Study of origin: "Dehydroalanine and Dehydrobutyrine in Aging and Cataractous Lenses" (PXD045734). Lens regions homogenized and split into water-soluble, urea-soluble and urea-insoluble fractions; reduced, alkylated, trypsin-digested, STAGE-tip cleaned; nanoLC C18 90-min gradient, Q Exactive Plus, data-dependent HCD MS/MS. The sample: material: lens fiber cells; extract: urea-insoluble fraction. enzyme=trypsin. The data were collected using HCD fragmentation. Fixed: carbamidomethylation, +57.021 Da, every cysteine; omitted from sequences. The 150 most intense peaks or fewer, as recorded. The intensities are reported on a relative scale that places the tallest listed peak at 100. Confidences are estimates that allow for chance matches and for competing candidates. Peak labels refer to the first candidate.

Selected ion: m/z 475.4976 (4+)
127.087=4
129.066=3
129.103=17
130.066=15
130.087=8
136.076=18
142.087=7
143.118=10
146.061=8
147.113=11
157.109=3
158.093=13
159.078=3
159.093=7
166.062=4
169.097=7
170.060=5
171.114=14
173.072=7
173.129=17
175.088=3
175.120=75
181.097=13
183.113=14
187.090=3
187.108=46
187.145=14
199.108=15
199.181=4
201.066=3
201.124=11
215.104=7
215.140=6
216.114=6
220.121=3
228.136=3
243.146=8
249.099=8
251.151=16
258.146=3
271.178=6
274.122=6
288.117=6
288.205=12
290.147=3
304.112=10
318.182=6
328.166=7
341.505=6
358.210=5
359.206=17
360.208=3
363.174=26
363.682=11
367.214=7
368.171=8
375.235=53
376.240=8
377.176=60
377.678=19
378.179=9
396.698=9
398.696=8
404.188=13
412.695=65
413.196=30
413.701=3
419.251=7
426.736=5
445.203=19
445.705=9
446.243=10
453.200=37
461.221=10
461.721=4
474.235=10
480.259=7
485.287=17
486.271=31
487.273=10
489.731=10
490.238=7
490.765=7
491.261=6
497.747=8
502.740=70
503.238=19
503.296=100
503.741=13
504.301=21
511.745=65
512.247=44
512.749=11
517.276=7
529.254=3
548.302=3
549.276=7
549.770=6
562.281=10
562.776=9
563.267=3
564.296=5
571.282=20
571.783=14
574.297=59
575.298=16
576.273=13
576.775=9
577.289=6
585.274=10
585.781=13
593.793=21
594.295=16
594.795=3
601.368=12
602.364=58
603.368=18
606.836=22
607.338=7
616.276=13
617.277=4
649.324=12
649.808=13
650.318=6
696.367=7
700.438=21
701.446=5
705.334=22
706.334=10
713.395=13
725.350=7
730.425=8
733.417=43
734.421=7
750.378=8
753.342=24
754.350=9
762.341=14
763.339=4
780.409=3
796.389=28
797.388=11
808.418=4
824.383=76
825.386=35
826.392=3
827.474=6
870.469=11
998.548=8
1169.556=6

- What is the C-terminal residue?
  Arginine (R)

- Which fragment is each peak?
  175.12 is y1 +R, 288.21 is y2 +I, 375.24 is y3 +S, 503.30 is y4 +Q, 602.36 is y5 +V, 730.43 is y6 +Q, 529.25 is b4, 753.34 is b6 +SH, 377.18 is b6²⁺, 824.38 is b7 +A, 412.70 is b7²⁺, 461.22 is b8²⁺ +P, 511.75 is b9²⁺ +T, 1169.56 is b10 +F, 585.27 is b10²⁺, 157.11 is y1-H2O, 158.09 is y1-NH3, 271.18 is y2-NH3, 358.21 is y3-NH3, 485.29 is y4-H2O, 486.27 is y4-NH3, 243.15 is y4-H2O²⁺, 713.40 is y6-NH3, 368.17 is b6-H2O²⁺, 502.74 is b9-H2O²⁺, 576.27 is b10-H2O²⁺, 725.35 is a6, 796.39 is a7, 169.10 is internal-AP, 171.11 is internal-PT-CO, 173.13 is internal-SI-CO, 181.10 is internal-PT-H2O, 183.11 is internal-SI-H2O, 199.11 is internal-PT, 201.12 is internal-SI, 228.14 is internal-QV, 474.24 is internal-PTFQ, 159.09 is immonium W, 376.24 is y3 iso1, 377.68 is b6²⁺ iso1, 378.18 is b6²⁺ iso2, 413.20 is b7²⁺ iso1, 413.70 is b7²⁺ iso2, 461.72 is b8²⁺ iso1, 487.27 is y4-NH3 iso1, 503.24 is b9-H2O²⁺ iso1, 503.74 is b9-H2O²⁺ iso2, 504.30 is y4 iso1, 512.25 is b9²⁺ iso1, 512.75 is b9²⁺ iso2, 576.78 is b10-H2O²⁺ iso1, 603.37 is y5 iso1, 754.35 is b6 iso1, 797.39 is a7 iso1, 825.39 is b7 iso1, 826.39 is b7 iso2

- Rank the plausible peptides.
  REWGSHAPTFQVQSIR [99%]

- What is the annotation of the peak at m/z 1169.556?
  Peak m/z 1169.556 -> b10: the first 10 residues (REWGSHAPTF), charge 1+.

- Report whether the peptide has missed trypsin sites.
  missed=1; after R1.

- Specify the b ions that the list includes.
  b4, b6, b7, b8, b9 and b10.

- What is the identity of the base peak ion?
  At m/z 503.296 the ion is y4, which denotes the last 4 residues (QSIR), charge 1+.